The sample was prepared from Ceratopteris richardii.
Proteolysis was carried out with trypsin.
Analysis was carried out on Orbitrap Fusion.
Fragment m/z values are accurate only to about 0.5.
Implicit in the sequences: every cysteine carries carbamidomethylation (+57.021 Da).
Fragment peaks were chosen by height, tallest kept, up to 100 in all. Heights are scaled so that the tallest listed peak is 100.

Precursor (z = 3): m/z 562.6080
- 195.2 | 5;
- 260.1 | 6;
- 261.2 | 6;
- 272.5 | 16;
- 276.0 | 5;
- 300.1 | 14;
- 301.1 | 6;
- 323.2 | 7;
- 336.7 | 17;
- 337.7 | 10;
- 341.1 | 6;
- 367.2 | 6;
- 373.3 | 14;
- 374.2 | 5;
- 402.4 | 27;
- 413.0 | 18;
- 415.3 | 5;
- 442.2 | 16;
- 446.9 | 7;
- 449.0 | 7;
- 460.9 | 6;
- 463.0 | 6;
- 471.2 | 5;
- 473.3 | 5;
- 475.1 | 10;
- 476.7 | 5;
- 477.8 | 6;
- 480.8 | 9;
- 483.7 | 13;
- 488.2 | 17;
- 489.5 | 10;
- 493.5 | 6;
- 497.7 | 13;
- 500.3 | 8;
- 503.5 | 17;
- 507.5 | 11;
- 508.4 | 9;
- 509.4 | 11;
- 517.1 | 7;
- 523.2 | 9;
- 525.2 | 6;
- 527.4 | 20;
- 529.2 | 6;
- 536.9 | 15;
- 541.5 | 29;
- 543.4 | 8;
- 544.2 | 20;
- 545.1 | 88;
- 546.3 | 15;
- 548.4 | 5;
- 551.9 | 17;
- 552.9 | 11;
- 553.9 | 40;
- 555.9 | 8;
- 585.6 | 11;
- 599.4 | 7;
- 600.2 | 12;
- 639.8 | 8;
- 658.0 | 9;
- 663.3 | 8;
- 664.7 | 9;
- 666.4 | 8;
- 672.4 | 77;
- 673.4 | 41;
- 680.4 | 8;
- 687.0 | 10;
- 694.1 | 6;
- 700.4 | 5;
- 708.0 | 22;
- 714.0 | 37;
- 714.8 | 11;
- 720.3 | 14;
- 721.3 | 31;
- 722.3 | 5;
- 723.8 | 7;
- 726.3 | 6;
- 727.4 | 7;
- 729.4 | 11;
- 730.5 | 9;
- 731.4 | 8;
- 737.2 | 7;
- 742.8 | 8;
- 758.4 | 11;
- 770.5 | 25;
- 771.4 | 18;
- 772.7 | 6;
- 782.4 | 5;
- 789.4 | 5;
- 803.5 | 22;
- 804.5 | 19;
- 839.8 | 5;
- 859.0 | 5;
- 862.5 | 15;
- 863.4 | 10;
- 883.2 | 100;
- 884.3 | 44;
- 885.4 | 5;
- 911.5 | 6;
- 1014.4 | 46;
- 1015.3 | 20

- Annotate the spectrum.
  260.1 -> y2 +LK | 373.3 -> y3 +I | 672.4 -> y6 +LAD | 336.7 -> y6++ | 803.5 -> y7 +M | 402.4 -> y7++ | 483.7 -> y8++ +Y | 708.0 -> y12++ | 663.3 -> b6 | 720.3 -> b7 +G | 883.2 -> b8 +Y | 442.2 -> b8++ | 1014.4 -> b9 +M | 714.0 -> b13++ | 770.5 -> b14++ +L | 488.2 -> y4 or a5 | 673.4 -> y6 isotope | 884.3 -> b8 isotope | 1015.3 -> b9 isotope

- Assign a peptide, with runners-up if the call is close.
  #1 VGDDEFGYMLADILK | 99%

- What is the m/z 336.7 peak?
  Peak at m/z 336.7, assigned y6++: the last 6 residues (LADILK), charge 2+.

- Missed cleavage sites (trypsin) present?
  It has none.

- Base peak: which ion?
  m/z 883.2 is identified as b8, representing the first 8 residues (VGDDEFGY), charge 1+.